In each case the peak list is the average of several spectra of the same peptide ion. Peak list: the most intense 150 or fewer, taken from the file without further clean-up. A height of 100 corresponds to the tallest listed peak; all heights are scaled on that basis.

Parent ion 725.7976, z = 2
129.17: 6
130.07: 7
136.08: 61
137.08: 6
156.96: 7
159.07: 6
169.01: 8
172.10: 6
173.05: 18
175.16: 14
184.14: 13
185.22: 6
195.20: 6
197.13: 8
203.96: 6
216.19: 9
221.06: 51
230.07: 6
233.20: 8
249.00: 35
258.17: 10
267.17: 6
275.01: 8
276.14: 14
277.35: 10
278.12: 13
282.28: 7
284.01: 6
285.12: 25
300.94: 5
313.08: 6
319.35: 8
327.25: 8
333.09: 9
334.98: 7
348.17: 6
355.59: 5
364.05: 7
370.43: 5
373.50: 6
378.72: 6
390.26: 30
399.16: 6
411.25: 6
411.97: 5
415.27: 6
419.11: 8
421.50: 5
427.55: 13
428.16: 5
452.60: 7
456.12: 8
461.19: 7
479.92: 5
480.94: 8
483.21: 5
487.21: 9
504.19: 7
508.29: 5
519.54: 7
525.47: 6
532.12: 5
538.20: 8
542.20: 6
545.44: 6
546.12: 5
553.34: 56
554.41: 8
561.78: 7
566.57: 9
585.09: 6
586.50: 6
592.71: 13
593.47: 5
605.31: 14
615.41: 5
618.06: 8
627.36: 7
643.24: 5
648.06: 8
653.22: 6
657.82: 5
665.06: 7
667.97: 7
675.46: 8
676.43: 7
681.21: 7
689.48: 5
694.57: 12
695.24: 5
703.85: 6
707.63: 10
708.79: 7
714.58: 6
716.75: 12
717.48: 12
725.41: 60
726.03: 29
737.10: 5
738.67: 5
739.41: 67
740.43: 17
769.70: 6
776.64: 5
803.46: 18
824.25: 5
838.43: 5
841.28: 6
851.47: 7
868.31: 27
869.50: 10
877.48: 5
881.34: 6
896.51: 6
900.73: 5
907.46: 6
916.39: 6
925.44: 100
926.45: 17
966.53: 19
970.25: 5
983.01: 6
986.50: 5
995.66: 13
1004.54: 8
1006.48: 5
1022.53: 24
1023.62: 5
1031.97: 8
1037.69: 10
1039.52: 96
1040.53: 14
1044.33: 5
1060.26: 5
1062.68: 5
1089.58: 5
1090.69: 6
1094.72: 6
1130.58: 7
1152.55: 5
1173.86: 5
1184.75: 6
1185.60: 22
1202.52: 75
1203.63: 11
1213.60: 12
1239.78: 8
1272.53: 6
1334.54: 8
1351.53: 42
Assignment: VC(mmts)YNGEWYNTR (confidence 0.99)
Modifications: methylthio (MMTS) blocking on C2
Theoretical neutral mass: 1449.5806 Da
Explained intensity: 47%
Protein: Inner membrane protein YlaC (ylaC, P0AAS0)
Position in protein: 97-107
Taxon: Escherichia coli
Explained peaks: 175.16: y1, 276.14: y2, 390.26: y3, 553.34: y4, 739.41: y5, 868.31: y6, 925.44: y7, 1039.52: y8, 1202.52: y9, 1351.53: y10, 249.00: b2, 258.17: y2-H2O, 907.46: y7-H2O, 1022.53: y8-NH3, 1185.60: y9-NH3, 1334.54: y10-NH3, 508.29: b4-H2O, 695.24: b6-NH3, 881.34: b7-NH3, 221.06: a2, 716.75: precursor-H2O²⁺, 136.08: imm Y, 159.07: imm W, 554.41: y4 isotope, 740.43: y5 isotope, 869.50: y6 isotope, 926.45: y7 isotope, 1023.62: y8-NH3 isotope, 1040.53: y8 isotope, 1203.63: y9 isotope

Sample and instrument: The sample analysed here came from Escherichia coli. Fragmentation | HCD. Fragment masses are of low resolution, good to about 0.5 m/z.